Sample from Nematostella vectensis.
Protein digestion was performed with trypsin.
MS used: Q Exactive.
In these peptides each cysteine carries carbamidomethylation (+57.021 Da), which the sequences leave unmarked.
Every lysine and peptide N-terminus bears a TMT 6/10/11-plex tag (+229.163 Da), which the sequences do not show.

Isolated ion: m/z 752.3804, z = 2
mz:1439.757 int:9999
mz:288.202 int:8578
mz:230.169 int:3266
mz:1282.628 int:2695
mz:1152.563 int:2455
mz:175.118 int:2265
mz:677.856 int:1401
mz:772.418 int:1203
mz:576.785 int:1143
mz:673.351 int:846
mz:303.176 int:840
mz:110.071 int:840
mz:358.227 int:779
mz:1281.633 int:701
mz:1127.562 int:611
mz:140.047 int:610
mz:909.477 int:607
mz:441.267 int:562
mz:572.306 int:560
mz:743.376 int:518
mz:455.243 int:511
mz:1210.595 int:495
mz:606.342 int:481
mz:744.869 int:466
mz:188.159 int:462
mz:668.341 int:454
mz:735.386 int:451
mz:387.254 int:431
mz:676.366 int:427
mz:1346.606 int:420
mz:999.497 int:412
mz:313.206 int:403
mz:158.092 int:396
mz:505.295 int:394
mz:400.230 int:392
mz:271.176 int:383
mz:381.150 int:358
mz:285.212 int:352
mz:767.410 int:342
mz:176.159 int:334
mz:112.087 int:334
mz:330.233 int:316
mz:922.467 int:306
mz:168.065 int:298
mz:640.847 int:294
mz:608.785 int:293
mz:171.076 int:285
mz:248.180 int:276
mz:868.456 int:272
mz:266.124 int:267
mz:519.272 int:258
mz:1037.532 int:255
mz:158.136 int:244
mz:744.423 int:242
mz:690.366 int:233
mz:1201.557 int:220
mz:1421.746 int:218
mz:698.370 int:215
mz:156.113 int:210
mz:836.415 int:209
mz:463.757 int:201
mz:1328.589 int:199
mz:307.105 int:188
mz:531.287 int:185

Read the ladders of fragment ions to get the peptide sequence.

From precursor m/z 752.3804 and charge 2+, the neutral mass comes to 1502.746 Da.

For the y series, read from the C-terminus and start from water plus a proton (19.018):
y1 175.118: +156.100 = R
y2 288.202: +113.084 = L/I
y4 531.287: +243.085 = a gap that fits D + Q, or E + N, or G + W (order open)
y5 668.341: +137.054 = H
y6 767.410: +99.069 = V
y7 868.456: +101.046 = T
y8 999.497: +131.041 = M
y9 1127.562: +128.065 = Q
Delta mass, final y ion to intact peptide (MH+): 376.19 = M(+15.99) with the terminal +229.16

Result: M(ox)QMTVH[243.085]LR, incomplete where a mass is shown. L stands for leucine or isoleucine, which have the same mass.

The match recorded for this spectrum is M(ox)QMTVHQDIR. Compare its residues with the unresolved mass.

243.085 = QD (calculated 243.086)
The whole peptide comes to 1502.754 Da, against 1502.746 measured.

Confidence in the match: confident
Assignments: 110.071 (immonium H); 112.087 (immonium R-NH3); 158.092 (y1-NH3); 175.118 (y1); 230.169 (tag ion); 271.176 (y2-NH3); 288.202 (y2); 381.150 (internal HQD); 441.267 (b2-CH4SO); 531.287 (y4); 572.306 (b3-CH4SO); 608.785 (b8(2+)); 668.341 (y5); 673.351 (b4-CH4SO); 743.376 (p-H2O(2+)); 767.410 (y6); 772.418 (b5-CH4SO); 836.415 (b5); 868.456 (y7); 909.477 (b6-CH4SO); 999.497 (y8); 1037.532 (b7-CH4SO); 1127.562 (y9); 1152.563 (b8-CH4SO)